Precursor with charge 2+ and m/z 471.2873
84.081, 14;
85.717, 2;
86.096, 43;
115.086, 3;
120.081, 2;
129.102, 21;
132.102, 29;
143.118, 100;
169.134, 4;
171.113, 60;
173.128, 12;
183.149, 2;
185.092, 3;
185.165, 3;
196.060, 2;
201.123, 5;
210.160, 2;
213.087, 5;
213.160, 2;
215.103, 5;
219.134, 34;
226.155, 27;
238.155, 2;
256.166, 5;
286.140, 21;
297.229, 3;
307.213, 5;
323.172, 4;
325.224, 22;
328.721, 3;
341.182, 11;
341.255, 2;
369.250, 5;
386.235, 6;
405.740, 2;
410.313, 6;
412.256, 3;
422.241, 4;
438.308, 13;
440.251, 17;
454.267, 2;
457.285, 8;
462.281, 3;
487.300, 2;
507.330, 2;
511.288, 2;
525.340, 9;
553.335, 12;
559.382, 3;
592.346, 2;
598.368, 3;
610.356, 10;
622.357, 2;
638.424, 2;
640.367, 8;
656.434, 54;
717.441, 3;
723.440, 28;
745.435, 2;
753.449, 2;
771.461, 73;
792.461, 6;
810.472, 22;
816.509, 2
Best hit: AVDPKVISI - 99%
Elemental formula: C43H76N10O13
Theoretical neutral mass: 940.5593 Da
Explained intensity: 83%
Bond coverage: 7 of 8
Protein match: Apoptosis facilitator Bcl-2-like protein 14 (BCL2L14, Q9BZR8)
Position in protein: 145-153
Observed mass: 940.560 Da
Order not fixed by the main ion series: A1-V2
Ions assigned: 143.12 (a2), 771.46 (y7), 171.11 (b2), 656.43 (y6), 86.10 (L/I immonium), 219.13 (y2), 132.10 (y1), 723.44 (b7), 226.16 (internal-PK), 325.22 (internal-PKV), 810.47 (b8), 286.14 (b3), 440.25 (internal-VDPK), 84.08 (K-NH3 immonium), 438.31 (internal-PKVI), 341.18 (internal-DPK), 610.36 (b6), 525.34 (internal-PKVIS), 386.24 (y7++), 792.46 (b8-H2O), 215.10 (internal-VD), 201.12 (y2-H2O), 213.09 (internal-DP), 559.38 (y5), 185.09 (internal-DP-CO), 185.17 (internal-VI-CO), 462.28 (precursor-H2O++), 328.72 (y6++), 405.74 (b8++), 341.26 (internal-KVI), 638.42 (y6-H2O), 592.35 (b6-H2O), 213.16 (internal-VI), 753.45 (y7-H2O), 511.29 (b5)

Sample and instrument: Material from Homo sapiens was analysed. Recorded for this sample: run type: fraction series; strain: SK-N-MC expressing HLA-A*02:01; material: cells; health: Ewing sarcoma; treatment: interferon gamma; dose: 100 IU/mL; time: 24 h; extract: HLA class I peptides (bb7.2 immunoprecipitation); fraction: 9. Which protease was used? None; the peptides were measured undigested. Recorded with HCD fragmentation (instrument: Orbitrap Fusion).